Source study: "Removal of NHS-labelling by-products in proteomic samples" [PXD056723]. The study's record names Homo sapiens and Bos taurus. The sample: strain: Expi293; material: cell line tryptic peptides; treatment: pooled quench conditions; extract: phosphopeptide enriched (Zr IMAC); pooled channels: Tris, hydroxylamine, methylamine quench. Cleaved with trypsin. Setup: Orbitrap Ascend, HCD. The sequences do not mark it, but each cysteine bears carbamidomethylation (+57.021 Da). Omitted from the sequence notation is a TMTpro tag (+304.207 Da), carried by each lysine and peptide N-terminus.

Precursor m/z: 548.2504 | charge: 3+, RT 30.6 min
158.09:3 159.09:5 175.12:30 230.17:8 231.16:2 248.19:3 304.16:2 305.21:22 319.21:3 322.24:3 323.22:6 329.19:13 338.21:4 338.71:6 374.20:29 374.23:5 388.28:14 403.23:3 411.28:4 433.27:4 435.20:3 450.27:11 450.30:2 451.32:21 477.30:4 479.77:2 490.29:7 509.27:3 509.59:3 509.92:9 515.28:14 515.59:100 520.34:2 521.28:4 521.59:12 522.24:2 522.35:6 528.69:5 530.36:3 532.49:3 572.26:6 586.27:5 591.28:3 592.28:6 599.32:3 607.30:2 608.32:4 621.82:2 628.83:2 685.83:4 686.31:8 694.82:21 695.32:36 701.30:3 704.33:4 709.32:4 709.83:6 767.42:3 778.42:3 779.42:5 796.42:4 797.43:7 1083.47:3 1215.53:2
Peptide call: S[Phospho]AGWREHMER
Assignment confidence: 0.99
Alternative assignments: none
Calculated monoisotopic mass: 1641.7408 Da
Share of listed intensity explained: 36%
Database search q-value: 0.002
Precursor neutral mass: 1641.729 Da
Assignments: 175.12 (y1+) | 304.16 (y2+) | 435.20 (y3+) | 572.26 (y4+) | 701.30 (y5+) | 522.24 (y7++) | 586.27 (y9++) | 158.09 (y1-NH3+) | 1083.47 (y8-NH3+) | 685.83 (b9-H3PO4++) | 515.59 (precursor-H3PO4+++) | 159.09 (Imm-W) | 305.21 (intact tag)